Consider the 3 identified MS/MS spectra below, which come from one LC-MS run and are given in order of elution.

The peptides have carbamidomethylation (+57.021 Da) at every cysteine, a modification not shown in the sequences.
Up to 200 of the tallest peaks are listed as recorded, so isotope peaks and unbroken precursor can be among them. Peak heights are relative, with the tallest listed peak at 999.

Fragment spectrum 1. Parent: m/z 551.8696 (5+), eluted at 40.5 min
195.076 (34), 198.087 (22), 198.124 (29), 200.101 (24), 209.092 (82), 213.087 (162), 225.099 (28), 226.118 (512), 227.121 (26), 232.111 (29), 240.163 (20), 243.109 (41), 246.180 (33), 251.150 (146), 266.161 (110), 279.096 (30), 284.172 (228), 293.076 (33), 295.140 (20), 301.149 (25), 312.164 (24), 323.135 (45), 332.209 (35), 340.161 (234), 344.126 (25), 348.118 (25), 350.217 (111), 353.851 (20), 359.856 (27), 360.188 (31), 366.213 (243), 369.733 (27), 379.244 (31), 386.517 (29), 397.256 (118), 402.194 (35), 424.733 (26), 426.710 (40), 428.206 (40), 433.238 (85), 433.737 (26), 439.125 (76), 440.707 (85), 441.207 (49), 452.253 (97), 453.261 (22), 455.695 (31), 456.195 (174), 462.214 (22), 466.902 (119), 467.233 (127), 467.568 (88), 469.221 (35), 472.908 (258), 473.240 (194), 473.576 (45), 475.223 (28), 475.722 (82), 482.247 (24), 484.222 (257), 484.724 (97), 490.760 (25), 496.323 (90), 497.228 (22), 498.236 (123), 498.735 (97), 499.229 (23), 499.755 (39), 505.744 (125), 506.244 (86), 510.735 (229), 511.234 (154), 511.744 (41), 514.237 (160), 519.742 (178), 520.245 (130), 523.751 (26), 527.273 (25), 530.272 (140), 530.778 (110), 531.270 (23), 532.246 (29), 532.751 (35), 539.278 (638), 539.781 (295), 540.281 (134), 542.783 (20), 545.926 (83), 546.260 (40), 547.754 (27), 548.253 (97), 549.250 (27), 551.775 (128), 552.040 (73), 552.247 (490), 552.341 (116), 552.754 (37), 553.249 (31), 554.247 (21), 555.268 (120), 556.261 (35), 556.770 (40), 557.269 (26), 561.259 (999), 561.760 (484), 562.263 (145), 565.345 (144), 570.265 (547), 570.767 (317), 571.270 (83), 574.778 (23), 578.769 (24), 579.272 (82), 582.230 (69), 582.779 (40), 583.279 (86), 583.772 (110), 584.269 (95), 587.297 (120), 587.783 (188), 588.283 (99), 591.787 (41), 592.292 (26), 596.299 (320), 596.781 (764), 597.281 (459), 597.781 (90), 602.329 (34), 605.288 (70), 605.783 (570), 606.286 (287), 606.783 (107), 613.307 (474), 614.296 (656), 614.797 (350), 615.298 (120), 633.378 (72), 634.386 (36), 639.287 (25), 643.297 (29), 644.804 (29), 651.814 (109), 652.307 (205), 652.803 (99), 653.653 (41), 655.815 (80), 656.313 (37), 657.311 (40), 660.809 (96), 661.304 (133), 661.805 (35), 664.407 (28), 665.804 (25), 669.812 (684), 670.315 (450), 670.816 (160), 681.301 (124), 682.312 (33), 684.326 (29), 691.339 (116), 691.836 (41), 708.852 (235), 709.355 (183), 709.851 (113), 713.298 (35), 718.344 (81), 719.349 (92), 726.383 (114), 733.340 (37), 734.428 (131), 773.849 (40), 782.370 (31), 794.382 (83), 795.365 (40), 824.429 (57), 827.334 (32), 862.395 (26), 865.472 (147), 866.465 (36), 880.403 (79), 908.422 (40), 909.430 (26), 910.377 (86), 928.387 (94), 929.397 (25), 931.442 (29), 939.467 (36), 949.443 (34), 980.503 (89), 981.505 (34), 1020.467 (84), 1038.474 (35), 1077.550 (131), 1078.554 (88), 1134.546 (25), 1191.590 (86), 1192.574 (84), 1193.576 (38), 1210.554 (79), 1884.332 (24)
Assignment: GNFHVSTHSATAQPQNPDMTHVIHK as its M+1 isotope (90%)
Explained peaks:
561.259	b11-18^2
596.781	b12-18^2
669.812	b13^2
539.278	y9^2
605.783	b12^2
570.265	b11^2
226.118	QP internal
561.760	b11-18^2 iso1
597.281	b12-18^2 iso1
670.315	b13^2 iso1
596.299	y10^2
570.767	b11^2 iso1
539.781	y9^2 iso1
606.286	b12^2 iso1
472.908	y12^3
484.222	b9^2
708.852	y12^2
340.161	PQN internal
510.735	b10-18^2
284.172	y2
473.240	y12^3 iso1
587.783	y10-17^2
709.355	y12^2 iso1
519.742	b10^2
456.195	b4
213.087	PD internal
670.816	b13^2 iso2
511.234	b10-18^2 iso1
865.472	y7
251.150	IH internal
562.263	b11-18^2 iso2
530.272	y9-18^2
540.281	y9^2 iso2
661.304	b13-17^2
1077.550	y9
734.428	y6
520.245	b10^2 iso1
681.301	PDMTHV internal
555.268	b5
587.297	y10-18^2
397.256	y3
709.851	y12^2 iso2
350.217	HVI internal
266.161	y2-18
530.778	y9-18^2 iso1
651.814	y11-17^2
606.783	b12^2 iso2
588.283	y10-17^2 iso1
484.724	b9^2 iso1
660.809	b13-18^2
597.781	b12-18^2 iso2
496.323	y4
980.503	y8
1078.554	y9 iso1
1191.590	y10
440.707	b8^2
433.238	y7^2
1020.467	b10-18
571.270	b11^2 iso2
475.722	b9-18^2 iso1
718.344	b14^2
1210.554	b12
880.403	b8
633.378	y5
582.230	PDMTH internal
441.207	b8^2 iso1
473.576	y12^3 iso2
243.109	QN internal
773.849	b15-17^2
428.206	a4
634.386	y5 iso1
1038.474	b10
661.805	b13-17^2 iso1
469.221	MTHV internal
981.505	y8 iso1
782.370	b15^2
360.188	y9^3 iso1
379.244	y3-18
198.124	QP-28 internal
475.223	b9-18^2
225.099	HS internal
359.856	y9^3
227.121	QP internal iso1
433.737	y7^2 iso1
862.395	b8-18
527.273	a5
490.760	y8^2
344.126	PDM internal
301.149	TAQ internal
200.101	AQ internal

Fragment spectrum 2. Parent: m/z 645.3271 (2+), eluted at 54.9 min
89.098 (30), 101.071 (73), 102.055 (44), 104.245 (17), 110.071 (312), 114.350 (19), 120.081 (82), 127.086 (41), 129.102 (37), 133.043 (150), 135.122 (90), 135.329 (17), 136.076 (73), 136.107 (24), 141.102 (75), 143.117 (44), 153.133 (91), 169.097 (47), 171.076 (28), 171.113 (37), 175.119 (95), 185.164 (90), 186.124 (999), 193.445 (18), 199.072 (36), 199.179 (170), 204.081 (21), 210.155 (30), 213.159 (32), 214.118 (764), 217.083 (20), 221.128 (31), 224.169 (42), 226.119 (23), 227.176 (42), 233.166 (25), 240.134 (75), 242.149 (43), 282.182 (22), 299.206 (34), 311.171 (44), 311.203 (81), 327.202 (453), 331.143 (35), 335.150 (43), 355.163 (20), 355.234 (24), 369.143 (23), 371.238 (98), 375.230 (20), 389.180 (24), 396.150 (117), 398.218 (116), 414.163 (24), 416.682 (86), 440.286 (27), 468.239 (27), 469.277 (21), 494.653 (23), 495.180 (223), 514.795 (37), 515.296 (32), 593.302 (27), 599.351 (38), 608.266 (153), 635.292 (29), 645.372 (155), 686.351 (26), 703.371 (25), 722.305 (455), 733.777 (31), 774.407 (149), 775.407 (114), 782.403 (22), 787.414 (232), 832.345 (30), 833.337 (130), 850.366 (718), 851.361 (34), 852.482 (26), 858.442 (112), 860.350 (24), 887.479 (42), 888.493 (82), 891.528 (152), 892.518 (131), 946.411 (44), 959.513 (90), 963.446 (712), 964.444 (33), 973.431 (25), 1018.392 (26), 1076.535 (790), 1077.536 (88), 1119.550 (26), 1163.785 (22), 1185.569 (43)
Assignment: NVLLQNLCCR (99%)
Explained peaks:
186.124	a2
1076.535	y8
214.118	b2
850.366	y6
963.446	y7
722.305	y5
327.202	b3
495.180	y3
199.179	LL-28 internal
608.266	y4
133.043	immonium C(cam)
833.337	y6-17
175.119	y1
185.164	VL-28 internal
1077.536	y8 iso1
101.071	immonium Q
946.411	y7-17
335.150	y2
242.149	LQ internal
227.176	LL internal
299.206	a3
964.444	y7 iso1
213.159	VL internal
440.286	b4
355.234	LLQ internal
469.277	LLQN internal

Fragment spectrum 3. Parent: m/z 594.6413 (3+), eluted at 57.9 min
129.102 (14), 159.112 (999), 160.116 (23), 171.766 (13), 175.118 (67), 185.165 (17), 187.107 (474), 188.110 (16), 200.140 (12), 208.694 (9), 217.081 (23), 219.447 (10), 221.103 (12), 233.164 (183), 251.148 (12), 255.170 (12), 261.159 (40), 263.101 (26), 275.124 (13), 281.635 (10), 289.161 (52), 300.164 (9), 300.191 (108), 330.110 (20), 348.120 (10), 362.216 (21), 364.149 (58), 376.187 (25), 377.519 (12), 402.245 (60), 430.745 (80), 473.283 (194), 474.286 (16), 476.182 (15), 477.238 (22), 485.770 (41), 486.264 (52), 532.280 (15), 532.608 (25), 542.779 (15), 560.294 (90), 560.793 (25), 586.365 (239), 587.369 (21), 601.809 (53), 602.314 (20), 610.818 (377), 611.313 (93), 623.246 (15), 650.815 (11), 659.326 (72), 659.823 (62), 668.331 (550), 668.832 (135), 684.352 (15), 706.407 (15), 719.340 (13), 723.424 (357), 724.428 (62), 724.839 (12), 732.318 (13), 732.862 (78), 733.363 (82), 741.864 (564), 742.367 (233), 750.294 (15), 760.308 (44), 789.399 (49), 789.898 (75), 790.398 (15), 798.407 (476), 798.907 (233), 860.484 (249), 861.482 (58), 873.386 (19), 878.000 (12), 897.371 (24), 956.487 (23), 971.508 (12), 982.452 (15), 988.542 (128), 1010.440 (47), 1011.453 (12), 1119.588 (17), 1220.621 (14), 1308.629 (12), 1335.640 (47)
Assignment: SVLFDTMQHHLALNR (99%)
Explained peaks:
159.112	a2
741.864	y12^2
668.331	y11^2
798.407	y13^2
187.107	b2
610.818	y10^2
723.424	y6
860.484	y7
586.365	y5
742.367	y12^2 iso1
798.907	y13^2 iso1
473.283	y4
233.164	LF-28 internal
668.832	y11^2 iso1
988.542	y8
300.191	b3
560.294	y9^2
733.363	y12-18^2 iso1
430.745	y7^2
732.862	y12-18^2
789.898	y13-17^2
659.326	y11-18^2
175.118	y1
724.428	y6 iso1
659.823	y11-18^2 iso1
402.245	y3
861.482	y7 iso1
364.149	FDT internal
601.809	y10-18^2
486.264	y8-17^2
289.161	y2
789.399	y13-18^2
261.159	LF internal
263.101	FD internal
560.793	y9^2 iso1
376.187	LFD internal
532.608	y13^3
160.116	a2 iso1
217.081	DT internal
362.216	y6^2
587.369	y5 iso1
330.110	DTM-18 internal
602.314	y10-18^2 iso1
1119.588	y9
188.110	b2 iso1
474.286	y4 iso1
790.398	y13-17^2 iso1
476.182	DTMQ internal
1220.621	y10
275.124	HH internal
251.148	HL internal
971.508	y8-17
348.120	DTM internal

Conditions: Organism of origin: Homo sapiens. Recorded for this sample: strain: HCA2-hTert; material: primary fibroblasts; genotype: ATG7 knockout; treatment: heavy SILAC labeling (13C6 Arg, 13C6 Lys); time: 2 days of labeling; medium: SILAC MEM with 15% dialyzed FBS; setting: confluent quiescent culture. Peptides were fragmented with HCD.